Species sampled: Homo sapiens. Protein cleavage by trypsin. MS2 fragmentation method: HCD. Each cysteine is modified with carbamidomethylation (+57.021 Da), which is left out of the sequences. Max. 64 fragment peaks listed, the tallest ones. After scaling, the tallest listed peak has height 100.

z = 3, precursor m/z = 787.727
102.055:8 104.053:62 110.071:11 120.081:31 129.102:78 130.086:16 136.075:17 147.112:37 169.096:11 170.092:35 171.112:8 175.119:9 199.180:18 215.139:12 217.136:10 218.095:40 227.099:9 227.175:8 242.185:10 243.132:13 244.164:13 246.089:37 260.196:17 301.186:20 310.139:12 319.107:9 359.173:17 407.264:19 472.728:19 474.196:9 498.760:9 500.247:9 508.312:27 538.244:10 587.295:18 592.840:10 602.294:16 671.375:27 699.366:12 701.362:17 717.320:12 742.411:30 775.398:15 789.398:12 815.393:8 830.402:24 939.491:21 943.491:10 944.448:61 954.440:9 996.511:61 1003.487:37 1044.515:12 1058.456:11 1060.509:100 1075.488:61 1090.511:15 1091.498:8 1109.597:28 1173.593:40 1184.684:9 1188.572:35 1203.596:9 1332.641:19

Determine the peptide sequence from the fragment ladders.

The 3+ precursor at m/z 787.727 corresponds to a neutral mass of 2360.159 Da.

Reading the y ions from the C-terminus, with water plus a proton (19.018) as the start:
y1 147.112: +128.094 = K
y2 260.196: +113.084 = L/I
y3 407.264: +147.068 = F
y4 508.312: +101.048 = T
y5 671.375: +163.063 = Y
y6 742.411: +71.036 = A
y? 1003.487: +261.076 = possibly C(+57.02) + T, or M(+15.99) + N (order not shown)
y? 1060.509: +57.022 = G
y? 1173.593: +113.084 = L/I
Subtracting the last y ion from MH+: 1187.57 = an unresolved gap

Here is the b series, read from the N-terminus and starting from a proton (1.007):
b2 246.089: +245.082 = possibly M + N (order not shown)
b3 359.173: +113.084 = L/I
b4 474.196: +115.023 = D
b5 602.294: +128.098 = K
b6 701.362: +99.068 = V
b8 944.448: +243.086 = possibly D + Q, or E + N, or G + W (order not shown)
b9 1075.488: +131.040 = M
b10 1188.572: +113.084 = L/I

These singly charged ions give only part of the sequence: (245.082 Da)LDKV(243.086 Da)MLLG(261.076 Da)AYTFLK. Any L could be I.

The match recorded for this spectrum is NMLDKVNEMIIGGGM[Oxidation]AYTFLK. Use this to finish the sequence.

The gap of 245.082 is NM, calculated 245.083.
The gap of 243.086 is NE, calculated 243.086.
The gap of 261.076 is GGM[Oxidation], calculated 261.078.
Whole peptide: calculated 2360.158 Da, measured 2360.159.

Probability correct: 99%
Peak labels: 147.11 (y1), 260.20 (y2), 407.26 (y3), 508.31 (y4), 671.38 (y5), 742.41 (y6), 1003.49 (y9), 1060.51 (y10), 1173.59 (y11), 587.30 (y11++), 246.09 (b2), 359.17 (b3), 474.20 (b4), 602.29 (b5), 701.36 (b6), 944.45 (b8), 472.73 (b8++), 1075.49 (b9), 538.24 (b9++), 1188.57 (b10), 129.10 (y1-H2O), 130.09 (y1-NH3), 242.19 (y2-H2O), 939.49 (y9-CH4SO), 996.51 (y10-CH4SO), 1109.60 (y11-CH4SO), 1058.46 (b9-NH3), 218.10 (a2), 171.11 (int(IG)), 199.18 (int(II-CO)), 227.18 (int(II)), 319.11 (int(GGGM[Oxidation])), 102.06 (imm(E)), 104.05 (imm(M)), 120.08 (imm(F)), 136.08 (imm(Y))